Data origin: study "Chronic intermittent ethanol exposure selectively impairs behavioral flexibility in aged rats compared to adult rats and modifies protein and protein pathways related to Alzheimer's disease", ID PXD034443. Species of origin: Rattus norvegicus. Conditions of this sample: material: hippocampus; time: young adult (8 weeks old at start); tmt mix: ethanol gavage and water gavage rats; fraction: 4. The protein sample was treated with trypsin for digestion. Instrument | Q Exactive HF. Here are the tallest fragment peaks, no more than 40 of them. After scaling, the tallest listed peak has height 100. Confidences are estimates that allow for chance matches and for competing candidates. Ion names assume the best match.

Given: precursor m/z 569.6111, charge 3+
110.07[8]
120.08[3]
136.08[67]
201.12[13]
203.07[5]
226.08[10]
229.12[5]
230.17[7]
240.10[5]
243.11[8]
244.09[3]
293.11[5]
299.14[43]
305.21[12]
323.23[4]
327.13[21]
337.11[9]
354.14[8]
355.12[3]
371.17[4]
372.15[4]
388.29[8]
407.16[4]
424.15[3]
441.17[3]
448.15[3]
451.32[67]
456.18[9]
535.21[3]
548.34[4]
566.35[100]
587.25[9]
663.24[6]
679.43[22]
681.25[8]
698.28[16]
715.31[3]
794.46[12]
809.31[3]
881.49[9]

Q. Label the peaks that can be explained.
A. 136.08: imm. Y | 201.12: DL-CO internal | 203.07: SD internal | 226.08: EN-H2O internal | 229.12: DL internal | 243.11: NQ internal | 244.09: EN internal | 293.11: YE internal | 299.14: a2 | 305.21: whole tag | 327.13: b2 | 354.14: ENQ-H2O internal | 371.17: NQQ internal | 372.15: ENQ internal | 407.16: YEN internal | 451.32: y1 | 456.18: b3 | 535.21: YENQ internal | 548.34: y2-H2O | 566.35: y2 | 679.43: y3 | 681.25: b5-NH3 | 698.28: b5 | 794.46: y4 | 809.31: b6-NH3 | 881.49: y5

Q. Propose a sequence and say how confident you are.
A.
* YYENQQSDLDK[TMTpro], 99%

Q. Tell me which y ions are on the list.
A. y1, y2, y3, y4 and y5.

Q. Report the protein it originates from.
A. Malic enzyme (Me3, A0A0G2K4C6), residues 96 to 106; the same sequence is also encoded elsewhere (other genes: 1).

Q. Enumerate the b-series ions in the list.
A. b2, b3 and b5.